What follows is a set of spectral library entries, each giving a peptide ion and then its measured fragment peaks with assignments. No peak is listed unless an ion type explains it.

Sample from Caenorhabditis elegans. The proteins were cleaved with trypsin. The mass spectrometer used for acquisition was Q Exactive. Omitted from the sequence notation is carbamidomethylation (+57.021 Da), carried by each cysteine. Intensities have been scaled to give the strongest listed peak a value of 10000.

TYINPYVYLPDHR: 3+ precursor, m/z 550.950
136.076 : 6367 (imm. Y)
175.119 : 2116 (y1)
233.128 : 2140 (internal-PY-CO)
237.123 : 10000 (a2)
261.123 : 2472 (internal-PY)
265.118 : 3285 (b2)
312.178 : 9856 (y2)
360.191 : 1531 (b3-H2O)
524.258 : 5069 (y4)
580.300 : 764 (y9²⁺)
637.339 : 1468 (y5)
800.404 : 5207 (y6)
899.472 : 3507 (y7)
1062.529 : 770 (y8)
1159.582 : 827 (y9)
How sure: near certain